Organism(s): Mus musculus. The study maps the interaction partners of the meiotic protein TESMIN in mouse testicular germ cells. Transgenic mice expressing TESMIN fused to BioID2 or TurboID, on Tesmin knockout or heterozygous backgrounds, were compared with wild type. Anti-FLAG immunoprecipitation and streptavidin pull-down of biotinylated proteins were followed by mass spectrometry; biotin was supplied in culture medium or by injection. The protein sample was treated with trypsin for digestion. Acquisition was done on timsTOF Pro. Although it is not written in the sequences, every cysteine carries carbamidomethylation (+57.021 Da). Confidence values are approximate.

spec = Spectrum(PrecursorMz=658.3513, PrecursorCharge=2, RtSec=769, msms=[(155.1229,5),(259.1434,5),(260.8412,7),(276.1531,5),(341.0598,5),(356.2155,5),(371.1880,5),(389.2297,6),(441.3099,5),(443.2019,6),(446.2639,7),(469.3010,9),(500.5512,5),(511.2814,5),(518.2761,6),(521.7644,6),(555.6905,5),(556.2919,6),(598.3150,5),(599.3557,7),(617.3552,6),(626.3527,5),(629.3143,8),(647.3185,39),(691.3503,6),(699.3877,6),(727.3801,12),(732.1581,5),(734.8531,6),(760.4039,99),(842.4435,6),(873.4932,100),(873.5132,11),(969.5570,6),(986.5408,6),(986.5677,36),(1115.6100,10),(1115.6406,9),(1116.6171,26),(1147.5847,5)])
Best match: AEELLLEEIEK - 99%
PTMs: none
Elemental formula: C58H98N12O22
Calculated monoisotopic mass: 1314.6919 Da
Mass error: -2.9 ppm
Bond coverage: 7 of 10
Neutral mass: 1314.688 Da
Residues whose order the peaks leave open: A1-E2, E8-I9, E10-K11
Peak labels: {"873.4932": "y7", "760.4039": "y6", "647.3185": "y5", "986.5677": "y8", "1115.6100": "y9", "469.3010": "internal ELLL", "629.3143": "y5-H2O", "556.2919": "b5", "518.2761": "y4", "356.2155": "internal ELL", "276.1531": "y2"}